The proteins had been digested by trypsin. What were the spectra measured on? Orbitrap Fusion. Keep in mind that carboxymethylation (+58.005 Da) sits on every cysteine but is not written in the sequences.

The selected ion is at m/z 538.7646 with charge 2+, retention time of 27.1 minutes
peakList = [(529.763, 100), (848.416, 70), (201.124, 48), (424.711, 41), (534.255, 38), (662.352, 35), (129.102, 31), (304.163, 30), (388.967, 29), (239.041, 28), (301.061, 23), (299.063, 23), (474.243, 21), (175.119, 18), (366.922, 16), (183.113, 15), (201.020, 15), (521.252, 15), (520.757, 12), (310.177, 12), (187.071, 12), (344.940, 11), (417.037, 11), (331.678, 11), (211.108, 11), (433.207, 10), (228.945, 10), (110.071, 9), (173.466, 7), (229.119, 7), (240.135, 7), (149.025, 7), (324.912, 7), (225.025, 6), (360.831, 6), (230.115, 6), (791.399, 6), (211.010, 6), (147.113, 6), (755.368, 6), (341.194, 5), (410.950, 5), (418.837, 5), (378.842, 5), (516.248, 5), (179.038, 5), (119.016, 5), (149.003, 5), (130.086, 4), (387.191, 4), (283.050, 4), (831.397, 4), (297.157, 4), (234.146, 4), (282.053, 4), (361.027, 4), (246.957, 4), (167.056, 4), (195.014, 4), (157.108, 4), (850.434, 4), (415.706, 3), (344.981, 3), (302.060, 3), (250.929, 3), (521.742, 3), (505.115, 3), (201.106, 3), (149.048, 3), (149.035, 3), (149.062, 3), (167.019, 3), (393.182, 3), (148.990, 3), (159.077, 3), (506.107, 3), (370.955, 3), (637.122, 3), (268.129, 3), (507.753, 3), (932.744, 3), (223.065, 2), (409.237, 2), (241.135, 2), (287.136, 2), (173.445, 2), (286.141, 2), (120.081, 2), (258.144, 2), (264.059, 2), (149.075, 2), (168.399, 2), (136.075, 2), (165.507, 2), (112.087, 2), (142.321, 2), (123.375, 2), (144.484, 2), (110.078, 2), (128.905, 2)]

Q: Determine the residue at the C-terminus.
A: Arginine, R.

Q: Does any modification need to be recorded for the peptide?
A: No, none.

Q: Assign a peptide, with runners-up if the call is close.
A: EVGEKTEER [99%]

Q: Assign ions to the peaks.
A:
* 112.087 = imm(R-NH3)
* 157.108 = y1-H2O
* 159.077 = internal GE-CO
* 175.119 = y1
* 187.071 = internal GE
* 201.124 = a2
* 211.108 = b2-H2O
* 229.119 = b2
* 258.144 = a3
* 268.129 = b3-H2O
* 286.141 = b3
* 287.136 = y2-NH3
* 304.163 = y2
* 331.678 = y5^2
* 387.191 = b7^2
* 415.706 = y7-H2O^2
* 424.711 = y7^2
* 433.207 = y3
* 474.243 = y8^2
* 516.248 = y4-H2O
* 529.763 = precursor-H2O^2
* 534.255 = y4
* 662.352 = y5
* 755.368 = b7-H2O
* 791.399 = y6
* 831.397 = y7-NH3
* 848.416 = y7

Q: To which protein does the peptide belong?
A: Lamina-associated polypeptide 2, isoforms beta/gamma (TMPO, P42167), residues 330 to 338.

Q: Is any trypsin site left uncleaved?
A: Yes, 1: after K5.

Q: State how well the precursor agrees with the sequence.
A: m/z (calc) = 538.7646; error = +0.1 ppm.

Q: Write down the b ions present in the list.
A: b2, b3 and b7.